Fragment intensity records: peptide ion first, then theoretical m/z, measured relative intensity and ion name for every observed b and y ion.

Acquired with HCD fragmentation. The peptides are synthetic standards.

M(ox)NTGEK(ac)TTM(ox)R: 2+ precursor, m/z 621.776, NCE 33
'175.119' '26' y1, '262.086' '100' b2, '322.154' '14' y2, '347.681' '11' y5(2+), '363.133' '37' b3, '423.202' '39' y3, '491.237' '9' y8(2+), '524.250' '76' y4, '694.355' '49' y5, '823.398' '21' y6
'880.419' '95' y7, '981.467' '55' y8

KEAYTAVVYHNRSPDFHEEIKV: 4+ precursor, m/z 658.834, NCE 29
'118.086' '55' y1, '246.181' '45' y2, '258.145' '9' b2, '329.182' '36' b3, '359.265' '18' y3, '451.243' '55' y7(2+), '492.245' '9' b4, '536.602' '9' y13(3+), '577.953' '9' b15(3+), '593.293' '18' b5
'600.798' '18' y10(2+), '657.002' '9' y16(3+), '664.330' '45' b6, '714.364' '18' y18(3+), '715.676' '27' b18(3+), '735.870' '18' y12(2+), '758.691' '100' b19(3+), '763.398' '27' b7, '768.718' '18' y19(3+), '792.397' '27' y20(3+)
'796.385' '27' b20(3+), '804.400' '36' y13(2+), '835.412' '18' y21(3+), '839.084' '9' b21(3+), '866.426' '73' b15(2+), '885.932' '36' y14(2+), '935.466' '36' y15(2+), '939.960' '18' b16(2+), '985.000' '18' y16(2+), '1020.518' '18' y17(2+)

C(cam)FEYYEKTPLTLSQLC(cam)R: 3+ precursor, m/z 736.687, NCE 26
'175.119' '11' y1, '308.106' '50' b2, '335.150' '14' y2, '388.708' '3' y6(2+), '437.149' '58' b3, '439.232' '6' y7(2+), '448.234' '19' y3, '544.300' '37' y9(2+), '561.234' '10' b8(2+), '576.292' '21' y4
'600.212' '18' b4, '609.760' '10' b9(2+), '663.324' '100' y5, '666.302' '5' b10(2+), '716.826' '10' b11(2+), '723.393' '24' y12(2+), '763.276' '10' b5, '773.368' '5' b12(2+), '776.408' '46' y6, '804.924' '35' y13(2+)
'877.456' '79' y7, '886.456' '55' y14(2+), '892.318' '5' b6, '950.977' '91' y15(2+), '990.540' '11' y8, '1024.511' '11' y16(2+), '1087.593' '64' y9, '1121.461' '26' b8, '1188.641' '22' y10

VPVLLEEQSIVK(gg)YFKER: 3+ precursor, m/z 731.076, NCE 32
'175.119' '12' y1, '197.128' '63' b2, '296.197' '15' b3, '304.162' '7' y2, '409.281' '11' b4, '432.257' '9' y3, '492.767' '7' y6(2+), '522.365' '3' b5, '542.301' '7' y7(2+), '579.325' '15' y4
'598.843' '4' y8(2+), '642.359' '9' y9(2+), '651.408' '2' b6, '706.388' '12' y10(2+), '742.388' '35' y5, '770.910' '24' y11(2+), '780.450' '4' b7, '835.431' '50' y12(2+), '891.973' '72' y13(2+), '908.509' '3' b8
'948.515' '100' y14(2+), '984.526' '35' y6, '998.049' '35' y15(2+), '1046.575' '15' y16(2+), '1083.595' '35' y7, '1196.679' '9' y8, '1283.711' '15' y9, '1411.769' '6' y10, '1540.812' '4' y11, '1669.854' '3' y12

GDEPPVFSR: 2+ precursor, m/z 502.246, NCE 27
'173.056' '12' b2, '175.119' '1' y1, '262.151' '4' y2, '302.098' '4' b3, '303.174' '12' y5(2+), '351.700' '100' y6(2+), '409.219' '9' y3, '508.288' '4' y4, '605.341' '37' y5, '702.393' '38' y6
'831.436' '2' y7

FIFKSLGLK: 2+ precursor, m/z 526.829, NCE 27
'147.113' '10' y1, '260.197' '2' y2, '261.160' '27' b2, '317.218' '4' y3, '396.753' '23' y7(2+), '408.228' '2' b3, '453.295' '12' y8(2+), '517.334' '11' y5, '645.429' '16' y6, '792.498' '100' y7
'905.582' '5' y8, '906.545' '9' b8

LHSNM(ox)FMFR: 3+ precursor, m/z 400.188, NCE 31
'175.119' '40' y1, '226.616' '2' b4(2+), '227.118' '1' y3(2+), '251.150' '41' b2, '300.134' '11' b5(2+), '322.187' '81' y2, '338.182' '7' b3, '439.188' '1' b7(2+), '452.225' '47' b4, '453.228' '100' y3
'599.261' '20' b5, '600.296' '48' y4, '746.329' '4' b6

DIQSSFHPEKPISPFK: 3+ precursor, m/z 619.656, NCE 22
'147.113' '2' y1, '229.118' '64' b2, '344.705' '3' y6(2+), '357.177' '24' b3, '391.234' '2' y3, '444.209' '4' b4, '478.266' '1' y4, '521.800' '11' y9(2+), '590.330' '6' y10(2+), '663.864' '9' y11(2+)
'688.403' '3' y6, '707.380' '16' y12(2+), '750.896' '81' y13(2+), '814.925' '100' y14(2+), '1042.593' '3' y9

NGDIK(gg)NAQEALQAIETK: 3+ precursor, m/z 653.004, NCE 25
'147.113' '20' y1, '172.072' '33' b2, '248.160' '27' y2, '287.099' '42' b3, '377.203' '25' y3, '400.183' '23' b4, '414.204' '11' b7(2+), '490.287' '25' y4, '542.755' '30' b9(2+), '561.324' '69' y5
'578.273' '27' b10(2+), '634.815' '12' b11(2+), '642.321' '19' b5, '689.383' '98' y6, '734.363' '13' b13(2+), '756.363' '28' b6, '779.415' '52' y13(2+), '802.467' '100' y7, '827.401' '27' b7, '835.957' '29' y14(2+)
'873.504' '67' y8, '921.981' '36' y16(2+), '1002.547' '75' y9, '1130.605' '13' y10, '1155.539' '18' b10

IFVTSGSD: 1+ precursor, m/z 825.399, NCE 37
'134.045' '6' y1, '221.077' '17' y2, '261.160' '100' b2, '278.098' '10' y3, '360.228' '7' b3, '365.130' '7' y4, '461.276' '2' b4, '466.178' '5' y5

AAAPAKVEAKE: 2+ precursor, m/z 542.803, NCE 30
'143.081' '35' b2, '148.060' '22' y1, '214.119' '22' b3, '276.155' '9' y2, '311.171' '4' b4, '347.193' '11' y3, '382.208' '2' b5, '436.248' '100' y8(2+), '469.277' '3' b10(2+), '471.766' '55' y9(2+)
'476.235' '3' y4, '507.285' '9' y10(2+), '575.304' '5' y5, '609.372' '2' b7, '703.398' '6' y6, '738.414' '9' b8, '774.436' '7' y7, '809.452' '8' b9, '871.488' '52' y8, '942.525' '8' y9

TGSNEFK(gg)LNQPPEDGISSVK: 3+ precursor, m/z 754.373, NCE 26
'147.113' '3' y1, '159.076' '6' b2, '246.108' '3' b3, '333.213' '1' y3, '360.151' '3' b4, '420.245' '4' y4, '466.240' '6' y9(2+), '489.194' '8' b5, '514.767' '100' y10(2+), '553.267' '5' b9(2+)
'578.796' '1' y11(2+), '590.351' '6' y6, '617.297' '16' b10(2+), '635.817' '1' y12(2+), '636.262' '5' b6, '665.823' '3' b11(2+), '705.378' '4' y7, '813.428' '4' y14(2+), '834.420' '4' y8, '878.400' '9' b7
'886.963' '5' y15(2+), '931.473' '37' y9, '951.484' '2' y16(2+), '991.484' '9' b8, '1008.505' '2' y17(2+), '1028.526' '75' y10, '1052.021' '2' y18(2+), '1105.527' '5' b9, '1156.584' '3' y11, '1233.586' '13' b10
'1270.627' '2' y12